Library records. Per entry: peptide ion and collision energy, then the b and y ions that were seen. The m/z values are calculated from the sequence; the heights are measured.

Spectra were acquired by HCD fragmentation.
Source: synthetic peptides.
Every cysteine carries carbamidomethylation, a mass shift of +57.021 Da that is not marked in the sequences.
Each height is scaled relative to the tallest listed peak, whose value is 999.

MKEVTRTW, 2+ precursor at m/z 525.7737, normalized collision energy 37
205.097  20 y1
260.143  78 b2
306.145  38 y2
389.185  89 b3
460.253  114 y7++
462.246  31 y3
488.254  5 b4
563.294  167 y4
662.362  386 y5
745.403  9 b6
791.405  999 y6
919.500  154 y7

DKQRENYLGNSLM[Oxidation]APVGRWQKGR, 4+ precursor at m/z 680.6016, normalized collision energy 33
175.119  179 y1
232.140  30 y2
244.129  48 b2
329.169  15 b5++
361.877  17 y9+++
372.188  35 b3
386.191  69 b6++
444.252  43 y7++
467.723  225 b7++
472.263  18 y12+++
524.265  144 b8++
539.288  36 y14+++
542.312  514 y9++
552.775  53 b9++
558.295  29 y15+++
577.831  469 y10++
609.797  74 b10++
651.348  621 y11++
653.313  109 b11++
657.331  44 b5
674.373  106 y5
707.890  281 y12++
751.406  270 y13++
771.374  149 b6
783.406  63 y20+++
808.428  217 y14++
826.092  121 y21+++
836.939  999 y15++
893.481  139 y16++
934.438  181 b7
1047.522  62 b8
1104.543  58 b9
1218.586  37 b10

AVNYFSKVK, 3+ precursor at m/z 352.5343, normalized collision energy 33
147.113  597 y1
171.113  329 b2
246.181  539 y2
285.156  90 b3
374.276  239 y3
461.308  748 y4
608.377  999 y5
771.440  319 y6
885.483  94 y7

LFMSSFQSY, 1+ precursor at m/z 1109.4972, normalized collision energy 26
182.081  150 y1
261.160  694 b2
269.113  72 y2
392.200  339 b3
397.172  653 y3
479.232  349 b4
544.240  429 y4
566.264  419 b5
631.272  228 y5
713.333  628 b6
718.304  329 y6
841.391  999 b7
849.345  472 y7
928.423  659 b8
996.413  62 y8

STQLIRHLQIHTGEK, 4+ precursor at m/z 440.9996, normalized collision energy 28
147.113  337 y1
189.087  440 b2
217.616  45 y4++
276.155  27 y2
286.145  105 y5++
317.146  54 b3
333.177  160 y3
342.687  40 y6++
350.211  28 b6++
406.717  20 y7++
406.895  64 y10+++
418.741  19 b7++
430.230  74 b4
434.225  352 y4
443.258  34 b11+++
444.590  321 y11+++
463.259  126 y8++
476.941  71 b12+++
482.284  863 y12+++
495.948  21 b13+++
524.970  999 y13+++
531.788  104 y9++
538.962  118 b14+++
539.312  202 b9++
558.653  602 y14+++
571.283  312 y5
595.854  44 b10++
609.839  108 y10++
664.383  38 b11++
666.381  297 y11++
684.367  274 y6
714.907  82 b12++
722.923  314 y12++
786.952  26 y13++
812.426  105 y7
925.510  37 y8
1190.700  18 b10

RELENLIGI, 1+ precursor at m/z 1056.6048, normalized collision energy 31
286.151  429 b2
528.278  999 b4
642.321  440 b5
755.405  391 b6
868.489  344 b7
925.510  393 b8

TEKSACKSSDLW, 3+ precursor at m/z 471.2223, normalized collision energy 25
205.097  999 y1
231.098  193 b2
318.181  54 y2
359.193  45 b3
433.208  18 y3
446.225  41 b4
446.713  19 b8++
490.229  64 b9++
517.262  81 b5
547.743  490 b10++
591.285  198 y10++
604.285  558 b11++
655.806  19 y11++
677.292  99 b6
805.387  54 b7
979.451  78 b9